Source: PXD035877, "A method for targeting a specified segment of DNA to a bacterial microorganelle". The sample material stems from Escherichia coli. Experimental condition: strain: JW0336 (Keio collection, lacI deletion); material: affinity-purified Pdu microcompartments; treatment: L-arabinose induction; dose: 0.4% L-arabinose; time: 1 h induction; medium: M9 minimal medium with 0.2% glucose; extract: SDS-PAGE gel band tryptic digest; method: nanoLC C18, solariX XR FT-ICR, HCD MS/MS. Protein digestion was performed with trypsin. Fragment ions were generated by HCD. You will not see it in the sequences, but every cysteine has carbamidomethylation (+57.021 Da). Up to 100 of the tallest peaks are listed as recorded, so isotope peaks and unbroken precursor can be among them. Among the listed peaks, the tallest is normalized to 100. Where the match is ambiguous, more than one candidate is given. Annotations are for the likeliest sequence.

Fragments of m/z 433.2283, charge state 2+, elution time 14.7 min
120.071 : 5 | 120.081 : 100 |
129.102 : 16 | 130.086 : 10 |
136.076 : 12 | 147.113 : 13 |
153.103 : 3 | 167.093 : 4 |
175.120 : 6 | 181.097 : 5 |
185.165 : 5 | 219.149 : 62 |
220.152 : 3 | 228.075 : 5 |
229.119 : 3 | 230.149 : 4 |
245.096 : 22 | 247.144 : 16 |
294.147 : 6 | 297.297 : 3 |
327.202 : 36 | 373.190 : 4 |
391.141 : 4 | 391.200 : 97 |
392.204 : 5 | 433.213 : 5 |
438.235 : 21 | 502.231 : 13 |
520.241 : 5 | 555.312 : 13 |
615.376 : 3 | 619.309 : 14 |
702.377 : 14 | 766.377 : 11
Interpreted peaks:
y1 +K	147.113
y2 +M(+15.99)	294.147
y3 +P	391.200
y4 +Q(+0.98)	520.241
y5 +V	619.309
y6 +F	766.377
b2 +VF	247.144
y1-H2O	129.102
y1-NH3	130.086
y2-CH4SO	230.149
y3-CH4SO	327.202
y3-H2O	373.190
y4-H2O	502.231
y5-CH4SO	555.312
y6-CH4SO	702.377
a2	219.149
int. VQ(+0.98)	229.119
int. PM(+15.99)	245.096
immonium F	120.081
a2 13C	220.152
y3 13C	392.204
Best match: VFVQ(+0.98)PM(+15.99)K 99%
Formula: C40H64N8O11S
Calculated monoisotopic mass: 864.4415 Da
Precursor error: +0.6 ppm
Intensity explained: 85%
Backbone bonds with an ion: 6 of 6
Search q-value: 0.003
Protein match: Tryptophan synthase alpha chain (trpA, P0A877)
Measured neutral mass: 864.442 Da
Residues whose order the peaks leave open: none